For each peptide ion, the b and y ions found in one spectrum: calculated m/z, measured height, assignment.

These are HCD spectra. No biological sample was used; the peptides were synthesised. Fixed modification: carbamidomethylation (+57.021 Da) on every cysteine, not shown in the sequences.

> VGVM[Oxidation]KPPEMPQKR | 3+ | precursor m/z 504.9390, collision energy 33
peak(157.097, 23) = b2
peak(175.119, 13) = y1
peak(256.166, 7) = b3
peak(264.666, 27) = y4(2+)
peak(303.214, 3) = y2
peak(330.187, 14) = y5(2+)
peak(403.201, 8) = b4
peak(427.726, 5) = b8(2+)
peak(431.272, 7) = y3
peak(443.234, 9) = y7(2+)
peak(491.761, 92) = y8(2+)
peak(493.246, 3) = b9(2+)
peak(528.325, 74) = y4
peak(531.296, 4) = b5
peak(555.808, 22) = y9(2+)
peak(629.326, 27) = y10(2+)
peak(659.366, 20) = y5
peak(678.860, 12) = y11(2+)
peak(707.371, 56) = y12(2+)
peak(788.408, 7) = y6
peak(854.444, 7) = b8
peak(885.461, 25) = y7
peak(982.514, 100) = y8
peak(985.485, 4) = b9
peak(1110.609, 5) = y9

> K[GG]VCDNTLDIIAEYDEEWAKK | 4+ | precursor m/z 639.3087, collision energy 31
peak(147.113, 17) = y1
peak(275.208, 13) = y2
peak(346.245, 16) = y3
peak(366.161, 6) = b5(2+)
peak(416.685, 36) = b6(2+)
peak(453.222, 6) = y7(2+)
peak(461.226, 5) = y11(3+)
peak(502.244, 13) = b3
peak(530.740, 7) = b8(2+)
peak(532.324, 16) = y4
peak(534.753, 20) = y8(2+)
peak(599.275, 23) = y9(2+)
peak(617.271, 17) = b4
peak(634.793, 97) = y10(2+)
peak(661.367, 18) = y5
peak(691.335, 94) = y11(2+)
peak(731.314, 37) = b5
peak(747.877, 22) = y12(2+)
peak(790.409, 30) = y6
peak(805.391, 90) = y13(2+)
peak(832.362, 82) = b6
peak(861.933, 19) = y14(2+)
peak(905.436, 49) = y7
peak(945.446, 5) = b7
peak(1060.473, 25) = b8
peak(1068.500, 66) = y8
peak(1197.542, 50) = y9
peak(1268.579, 100) = y10
peak(1381.663, 22) = y11

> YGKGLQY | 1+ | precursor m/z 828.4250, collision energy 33
peak(221.092, 8) = b2
peak(310.140, 15) = y2
peak(349.187, 36) = b3
peak(406.208, 80) = b4
peak(423.224, 4) = y3
peak(519.293, 100) = b5
peak(608.340, 42) = y5
peak(647.351, 52) = b6
peak(665.362, 30) = y6

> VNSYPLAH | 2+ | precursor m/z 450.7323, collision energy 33
peak(156.077, 100) = y1
peak(214.119, 22) = b2
peak(219.129, 3) = y4(2+)
peak(227.114, 48) = y2
peak(301.151, 8) = b3
peak(340.198, 7) = y3
peak(437.251, 89) = y4
peak(600.314, 10) = y5
peak(687.346, 11) = y6
peak(801.389, 9) = y7

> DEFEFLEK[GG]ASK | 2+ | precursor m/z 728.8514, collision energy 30
peak(147.113, 9) = y1
peak(234.145, 17) = y2
peak(245.077, 97) = b2
peak(305.182, 19) = y3
peak(392.145, 33) = b3
peak(468.761, 5) = y7(2+)
peak(521.188, 29) = b4
peak(533.282, 2) = y8(2+)
peak(547.320, 28) = y4
peak(606.817, 21) = y9(2+)
peak(668.256, 10) = b5
peak(671.338, 1) = y10(2+)
peak(676.362, 53) = y5
peak(781.340, 5) = b6
peak(789.446, 64) = y6
peak(910.383, 3) = b7
peak(936.515, 100) = y7
peak(1065.557, 56) = y8
peak(1152.521, 2) = b8
peak(1212.626, 21) = y9
peak(1223.558, 1) = b9
peak(1310.590, 1) = b10

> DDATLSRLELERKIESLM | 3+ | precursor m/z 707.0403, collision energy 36
peak(150.058, 100) = y1
peak(231.061, 89) = b2
peak(263.142, 22) = y2
peak(302.098, 25) = b3
peak(350.174, 2) = y3
peak(380.185, 2) = b7(2+)
peak(403.146, 12) = b4
peak(438.752, 2) = y7(2+)
peak(516.230, 1) = b5
peak(559.816, 3) = y9(2+)
peak(624.337, 3) = y10(2+)
peak(700.362, 6) = b12(2+)
peak(720.396, 1) = y6
peak(758.929, 2) = y12(2+)
peak(759.363, 3) = b7
peak(764.410, 13) = b13(2+)
peak(802.445, 11) = y13(2+)
peak(858.987, 18) = y14(2+)
peak(876.497, 5) = y7
peak(885.473, 24) = b15(2+)
peak(909.511, 28) = y15(2+)
peak(928.989, 23) = b16(2+)
peak(945.030, 19) = y16(2+)
peak(985.531, 22) = b17(2+)
peak(1001.490, 5) = b9
peak(1005.540, 2) = y8

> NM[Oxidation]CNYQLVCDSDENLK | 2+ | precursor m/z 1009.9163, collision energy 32
peak(147.113, 9) = y1
peak(260.197, 8) = y2
peak(262.086, 58) = b2
peak(374.240, 21) = y3
peak(422.116, 20) = b3
peak(503.282, 21) = y4
peak(536.159, 14) = b4
peak(618.309, 14) = y5
peak(699.223, 22) = b5
peak(705.341, 33) = y6
peak(820.368, 22) = y7
peak(827.281, 7) = b6
peak(940.365, 5) = b7
peak(980.399, 100) = y8
peak(1079.467, 69) = y9
peak(1192.551, 64) = y10
peak(1320.610, 20) = y11
peak(1483.673, 15) = y12
peak(1597.716, 8) = y13
peak(1757.747, 8) = y14

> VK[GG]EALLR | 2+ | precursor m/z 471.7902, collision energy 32
peak(175.119, 11) = y1
peak(288.203, 6) = y2
peak(342.214, 4) = b2
peak(401.287, 7) = y3
peak(422.256, 21) = y6(2+)
peak(471.256, 3) = b3
peak(472.324, 24) = y4
peak(601.367, 100) = y5
peak(655.377, 2) = b5
peak(768.461, 1) = b6
peak(843.505, 32) = y6

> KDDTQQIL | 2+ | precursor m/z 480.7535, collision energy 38
peak(132.102, 100) = y1
peak(244.129, 16) = b2
peak(245.186, 17) = y2
peak(294.635, 13) = b5(2+)
peak(359.156, 13) = b3
peak(460.204, 30) = b4
peak(588.262, 23) = b5
peak(716.321, 34) = b6